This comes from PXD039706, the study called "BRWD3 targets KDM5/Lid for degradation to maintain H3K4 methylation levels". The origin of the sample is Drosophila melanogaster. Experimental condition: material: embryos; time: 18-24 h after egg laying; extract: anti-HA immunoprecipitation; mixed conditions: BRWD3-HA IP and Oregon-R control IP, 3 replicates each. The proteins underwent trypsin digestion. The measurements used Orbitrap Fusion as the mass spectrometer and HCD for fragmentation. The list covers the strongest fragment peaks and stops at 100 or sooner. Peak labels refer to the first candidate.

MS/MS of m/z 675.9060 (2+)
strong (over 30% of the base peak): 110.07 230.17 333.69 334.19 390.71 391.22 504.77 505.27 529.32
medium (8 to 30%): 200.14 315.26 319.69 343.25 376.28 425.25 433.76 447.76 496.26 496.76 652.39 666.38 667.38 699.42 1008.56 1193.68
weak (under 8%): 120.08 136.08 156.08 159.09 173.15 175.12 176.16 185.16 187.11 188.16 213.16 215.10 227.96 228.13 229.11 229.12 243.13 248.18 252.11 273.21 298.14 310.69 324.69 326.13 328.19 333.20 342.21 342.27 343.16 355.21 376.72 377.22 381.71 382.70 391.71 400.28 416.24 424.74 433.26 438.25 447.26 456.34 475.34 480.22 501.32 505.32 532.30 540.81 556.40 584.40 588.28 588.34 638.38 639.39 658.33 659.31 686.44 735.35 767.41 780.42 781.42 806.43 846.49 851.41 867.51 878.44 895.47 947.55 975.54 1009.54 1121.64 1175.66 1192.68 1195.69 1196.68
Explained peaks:
230.17	intact tag
343.25	b1
376.28	y1
699.42	b4
315.26	a1
1008.56	y6
652.39	y3
456.34	b2
767.41	y4
120.08	immonium F
895.47	y5
505.32	y2
584.40	b3
975.54	b6
556.40	a3
846.49	b5
878.44	y5-NH3
Candidates, best first: {"[TMT6plex]-ILQDFEK[TMT6plex]": "firm"}
Modified residues: a TMT 6/10/11-plex tag on the N-terminus and a TMT 6/10/11-plex tag on K7 | Calculated monoisotopic mass: 1349.7960 Da | Precursor mass error: +1.0 ppm | Matched intensity: 17% | Protein match: RH72336p (Vps2, Q9VBI3) | Position in protein: 125-131 | Taxon: Drosophila melanogaster | Order taken from the database: none